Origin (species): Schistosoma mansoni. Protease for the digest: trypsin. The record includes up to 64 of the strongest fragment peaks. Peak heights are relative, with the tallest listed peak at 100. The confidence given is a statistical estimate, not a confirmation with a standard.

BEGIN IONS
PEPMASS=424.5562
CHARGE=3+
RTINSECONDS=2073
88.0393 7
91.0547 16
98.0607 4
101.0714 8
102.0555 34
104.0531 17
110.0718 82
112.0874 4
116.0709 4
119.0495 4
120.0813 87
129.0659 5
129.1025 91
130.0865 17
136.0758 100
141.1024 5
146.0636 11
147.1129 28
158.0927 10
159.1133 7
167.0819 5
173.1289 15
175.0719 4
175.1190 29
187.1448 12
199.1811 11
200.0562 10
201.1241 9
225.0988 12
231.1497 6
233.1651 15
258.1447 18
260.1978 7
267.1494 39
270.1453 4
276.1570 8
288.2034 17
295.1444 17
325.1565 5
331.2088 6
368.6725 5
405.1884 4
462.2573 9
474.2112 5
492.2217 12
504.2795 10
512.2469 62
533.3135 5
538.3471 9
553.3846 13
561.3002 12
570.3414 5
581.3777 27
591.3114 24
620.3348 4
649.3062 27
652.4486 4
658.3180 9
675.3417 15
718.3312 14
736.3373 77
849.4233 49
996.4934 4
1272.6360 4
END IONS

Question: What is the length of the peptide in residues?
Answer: Residue count: 10.

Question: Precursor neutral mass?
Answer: Neutral mass = 3 × (m/z − 1.00728) = 1270.647 Da.

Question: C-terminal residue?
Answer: Arginine, symbol R.

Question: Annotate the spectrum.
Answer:
175.1190	y1 +R
512.2469	y4 +SSY
649.3062	y5 +H
325.1565	y5^2
736.3373	y6 +S
368.6725	y6^2
849.4233	y7 +L
996.4934	y8 +F
158.0927	y1-NH3
718.3312	y6-H2O
173.1289	internal LS-CO
175.0719	internal SS
201.1241	internal LS
225.0988	internal SH
267.1494	internal FF-CO
295.1444	internal FF
110.0718	imm. H
112.0874	imm. R-NH3
120.0813	imm. F
136.0758	imm. Y

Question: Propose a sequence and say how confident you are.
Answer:
1. KFFLSHSSYR [firm, 99%]

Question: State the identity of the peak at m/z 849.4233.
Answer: You are looking at y7 at m/z 849.4233, which corresponds to the last 7 residues (LSHSSYR), charge 1+.

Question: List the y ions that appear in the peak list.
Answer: y1, y4, y5, y6, y7 and y8.

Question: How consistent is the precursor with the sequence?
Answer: Calc. m/z 424.5559, error +0.7 ppm.

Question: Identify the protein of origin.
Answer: dynamin GTPase (A0A5K4EDF9), residues 258 to 267; number of other genes with the same peptide: 3.